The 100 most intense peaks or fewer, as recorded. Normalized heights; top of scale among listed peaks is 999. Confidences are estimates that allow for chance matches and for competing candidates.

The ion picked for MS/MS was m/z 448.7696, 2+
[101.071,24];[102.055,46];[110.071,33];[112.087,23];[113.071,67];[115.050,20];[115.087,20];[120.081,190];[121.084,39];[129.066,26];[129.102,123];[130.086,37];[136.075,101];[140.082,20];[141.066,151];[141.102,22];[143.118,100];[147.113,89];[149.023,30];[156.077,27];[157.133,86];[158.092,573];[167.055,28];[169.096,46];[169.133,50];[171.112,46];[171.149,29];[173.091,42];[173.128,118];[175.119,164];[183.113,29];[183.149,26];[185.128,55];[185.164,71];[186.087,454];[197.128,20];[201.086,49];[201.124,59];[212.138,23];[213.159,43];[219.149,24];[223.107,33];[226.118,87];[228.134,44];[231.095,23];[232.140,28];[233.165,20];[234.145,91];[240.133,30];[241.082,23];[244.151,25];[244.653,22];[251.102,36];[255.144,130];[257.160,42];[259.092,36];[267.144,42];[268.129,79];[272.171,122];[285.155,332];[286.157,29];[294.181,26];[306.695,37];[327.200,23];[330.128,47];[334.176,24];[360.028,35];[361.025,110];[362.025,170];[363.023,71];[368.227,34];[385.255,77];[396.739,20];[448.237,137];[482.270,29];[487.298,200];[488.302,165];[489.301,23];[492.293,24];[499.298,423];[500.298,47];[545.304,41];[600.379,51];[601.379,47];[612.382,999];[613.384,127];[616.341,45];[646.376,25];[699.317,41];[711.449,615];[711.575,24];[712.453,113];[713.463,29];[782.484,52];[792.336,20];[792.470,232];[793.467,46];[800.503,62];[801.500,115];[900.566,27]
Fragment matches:
m/z 112.087: imm. R-NH3
m/z 143.118: internal AV-CO
m/z 158.092: a2
m/z 171.112: internal AV
m/z 175.119: y1
m/z 185.164: internal VI-CO
m/z 186.087: b2
m/z 213.159: internal VI
m/z 228.134: internal IN
m/z 255.144: y2-NH3
m/z 257.160: a3
m/z 267.144: b3-H2O
m/z 268.129: b3-NH3
m/z 272.171: y2
m/z 285.155: b3
m/z 286.157: b3 iso1
m/z 306.695: y5²⁺
m/z 327.200: internal VIN
m/z 368.227: y3-NH3
m/z 385.255: y3
m/z 482.270: y4-NH3
m/z 499.298: y4
m/z 500.298: y4 iso1
m/z 612.382: y5
m/z 613.384: y5 iso1
m/z 711.449: y6
m/z 712.453: y6 iso1
m/z 782.484: y7
Peptide call: NAVINLPR (0.99)
Order not shown by the fragments: none
Probably co-isolated: IAEEVSIIPSKR, 3+, precursor 447.93. Ions: b2 185.128, y4 487.298, y5 600.379, y6 713.463, y7 800.503

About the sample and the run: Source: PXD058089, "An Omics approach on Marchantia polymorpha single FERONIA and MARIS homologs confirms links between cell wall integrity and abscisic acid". The sample is from Marchantia polymorpha. Recorded for this sample: run type: fraction series; material: thallus with rhizoids; pooled conditions: Tak-1, Tak-2, Mpfer-1, Mpmri-1; extract: strong cation exchange fractionation; fraction: SCX fraction 7. Proteolysis was carried out with trypsin. Fragmentation: HCD; instrument: Q Exactive Plus.